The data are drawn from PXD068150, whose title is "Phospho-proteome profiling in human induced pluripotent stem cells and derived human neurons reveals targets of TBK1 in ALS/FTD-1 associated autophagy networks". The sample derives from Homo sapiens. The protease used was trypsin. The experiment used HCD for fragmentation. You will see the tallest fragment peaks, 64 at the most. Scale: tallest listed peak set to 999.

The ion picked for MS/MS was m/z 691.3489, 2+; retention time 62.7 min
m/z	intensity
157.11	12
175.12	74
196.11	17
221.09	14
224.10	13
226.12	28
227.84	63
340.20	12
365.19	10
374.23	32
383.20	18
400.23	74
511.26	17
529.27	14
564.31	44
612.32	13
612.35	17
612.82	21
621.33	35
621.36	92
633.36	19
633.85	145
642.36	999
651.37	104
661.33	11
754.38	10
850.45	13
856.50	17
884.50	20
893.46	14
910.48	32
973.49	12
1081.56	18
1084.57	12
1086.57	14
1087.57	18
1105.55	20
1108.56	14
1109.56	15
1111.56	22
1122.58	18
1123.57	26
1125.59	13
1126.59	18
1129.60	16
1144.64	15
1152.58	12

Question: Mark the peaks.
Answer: 175.12 [y1], 400.23 [y3], 529.27 [y4], 910.48 [y7], 157.11 [y1-18], 383.20 [y3-17], 511.26 [y4-18], 893.46 [y7-17], 884.50 [b5-98], 642.36 [parent-98^2], 226.12 [int. PQ]

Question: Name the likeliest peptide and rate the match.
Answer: (tmtpro)-S(ph)PQREPQR
Match probability: 0.98

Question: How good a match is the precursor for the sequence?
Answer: The calculated value is m/z 691.3491, and the resulting error is -0.2 ppm.